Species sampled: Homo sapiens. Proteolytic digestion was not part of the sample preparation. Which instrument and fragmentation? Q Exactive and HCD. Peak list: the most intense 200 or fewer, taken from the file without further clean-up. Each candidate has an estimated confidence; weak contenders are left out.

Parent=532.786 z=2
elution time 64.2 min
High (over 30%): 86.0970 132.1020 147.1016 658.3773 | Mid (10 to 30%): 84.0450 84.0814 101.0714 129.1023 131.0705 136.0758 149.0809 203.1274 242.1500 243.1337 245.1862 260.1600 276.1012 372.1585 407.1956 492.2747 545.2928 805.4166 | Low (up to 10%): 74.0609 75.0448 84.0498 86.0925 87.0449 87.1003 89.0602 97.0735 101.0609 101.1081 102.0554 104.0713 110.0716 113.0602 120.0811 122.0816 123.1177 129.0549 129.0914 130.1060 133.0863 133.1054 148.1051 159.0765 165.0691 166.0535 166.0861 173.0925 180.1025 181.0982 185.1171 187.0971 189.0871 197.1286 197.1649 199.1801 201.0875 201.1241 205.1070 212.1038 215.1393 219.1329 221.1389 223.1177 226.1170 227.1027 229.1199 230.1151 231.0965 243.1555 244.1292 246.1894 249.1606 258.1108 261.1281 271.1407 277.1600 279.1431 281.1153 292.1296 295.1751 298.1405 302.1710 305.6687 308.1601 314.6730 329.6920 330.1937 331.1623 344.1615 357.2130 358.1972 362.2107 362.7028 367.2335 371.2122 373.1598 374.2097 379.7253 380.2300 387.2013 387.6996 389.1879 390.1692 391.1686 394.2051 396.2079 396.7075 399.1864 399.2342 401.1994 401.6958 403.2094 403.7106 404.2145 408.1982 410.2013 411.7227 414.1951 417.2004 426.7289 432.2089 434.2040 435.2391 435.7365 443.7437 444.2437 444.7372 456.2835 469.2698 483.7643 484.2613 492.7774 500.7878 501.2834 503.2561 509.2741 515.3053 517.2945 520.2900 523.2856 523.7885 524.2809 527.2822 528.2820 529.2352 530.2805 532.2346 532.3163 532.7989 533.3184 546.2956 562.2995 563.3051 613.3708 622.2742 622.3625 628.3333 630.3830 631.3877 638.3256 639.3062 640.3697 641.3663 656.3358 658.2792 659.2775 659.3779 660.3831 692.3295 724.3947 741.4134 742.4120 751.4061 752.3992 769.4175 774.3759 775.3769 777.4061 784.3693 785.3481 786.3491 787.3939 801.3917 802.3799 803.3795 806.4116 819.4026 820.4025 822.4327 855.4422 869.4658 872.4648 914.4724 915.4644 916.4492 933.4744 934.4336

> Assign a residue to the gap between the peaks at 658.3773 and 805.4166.
A difference of 147.0393 is observed; it matches methionine (M) with oxidation, residue mass 147.0354.

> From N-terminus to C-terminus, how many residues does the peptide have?
9 residues long.

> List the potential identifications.
1) KDSTLIM(ox)QL, probability 99%

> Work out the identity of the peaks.
Imm-T 74.0609
Imm-Q-NH3 84.0450
Imm-K-NH3 84.0814
Imm-L/I 86.0970
Imm-L/I 13C 87.1003
Imm-Q 101.0714
a1+ 101.1081
y1+ 132.1020
y1+ 13C 133.1054
b2-H2O+ 226.1170
b2-NH3+ 227.1027
y2-H2O+ 242.1500
y2-NH3+ 243.1337
y2-H2O+ 13C 243.1555
b2+ 244.1292
y2+ 260.1600
internal-STL 302.1710
b6++ 329.6920
b6++ 13C 330.1937
b3+ 331.1623
internal-LIM(ox) 374.2097
y3-H2O+ 389.1879
y3-NH3+ 390.1692
y3-NH3+ 13C 391.1686
b7-H2O++ 394.2051
b7++ 403.2094
b7++ 13C 403.7106
a4+ 404.2145
y3+ 407.1956
y3+ 13C 408.1982
b4-H2O+ 414.1951
internal-DSTL 417.2004
b4+ 432.2089
y4-CH4SO+ 456.2835
p-CH4SO++ 500.7878
y4-NH3+ 503.2561
a5+ 517.2945
b5-H2O+ 527.2822
b5-H2O+ 13C 528.2820
b5+ 545.2928
b5+ 13C 546.2956
a6+ 630.3830
a6+ 13C 631.3877
b6-H2O+ 640.3697
b6+ 658.3773
b6+ 13C 659.3779
b6+ 13C2 660.3831
b7-CH4SO+ 741.4134
b7-CH4SO+ 13C 742.4120
b7+ 805.4166
b8-H2O+ 915.4644
b8-NH3+ 916.4492
b8+ 933.4744

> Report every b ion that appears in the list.
b2, b3, b4, b5, b6, b7 and b8.

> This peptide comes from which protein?
14-3-3 protein eta (YWHAH, Q04917), residues 217 to 225; it is shared, with other genes numbering 6.

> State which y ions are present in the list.
y1, y2 and y3.